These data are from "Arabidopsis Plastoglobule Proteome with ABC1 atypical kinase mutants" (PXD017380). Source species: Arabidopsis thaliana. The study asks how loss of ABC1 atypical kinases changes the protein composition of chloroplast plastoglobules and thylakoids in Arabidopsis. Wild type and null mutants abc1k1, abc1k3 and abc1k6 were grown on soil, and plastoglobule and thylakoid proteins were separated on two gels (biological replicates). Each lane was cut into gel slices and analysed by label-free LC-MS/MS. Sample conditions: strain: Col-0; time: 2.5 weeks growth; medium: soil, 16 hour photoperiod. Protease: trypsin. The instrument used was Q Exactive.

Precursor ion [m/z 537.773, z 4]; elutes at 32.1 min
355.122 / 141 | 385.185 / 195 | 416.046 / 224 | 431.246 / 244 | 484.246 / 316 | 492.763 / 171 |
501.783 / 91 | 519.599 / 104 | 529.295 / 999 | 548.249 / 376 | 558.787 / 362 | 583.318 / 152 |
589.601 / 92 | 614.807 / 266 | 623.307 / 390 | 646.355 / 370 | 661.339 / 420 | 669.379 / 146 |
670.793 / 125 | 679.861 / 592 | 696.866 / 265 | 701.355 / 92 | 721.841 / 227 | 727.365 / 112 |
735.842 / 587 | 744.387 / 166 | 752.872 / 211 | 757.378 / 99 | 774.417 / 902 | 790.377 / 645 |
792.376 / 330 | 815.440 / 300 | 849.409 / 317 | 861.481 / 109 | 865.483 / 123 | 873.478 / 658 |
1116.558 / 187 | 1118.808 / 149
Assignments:
492.763 → y8-NH3++
548.249 → b5
558.787 → y9++
623.307 → y10++
646.355 → y5
661.339 → b6
679.861 → y11++
757.378 → y6-NH3
774.417 → y6
790.377 → b7
873.478 → y7
1116.558 → y9
Call: KGM[+15.9949]SQLELEDQVQDDLKR
Conf.: strong, 90%
Chemical formula: C88H150N26O34S
Calculated monoisotopic mass: 2147.0528 Da
Matched intensity: 46%
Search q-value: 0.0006
Order taken from the database: K1-Q5, D10-Q11, D14-R18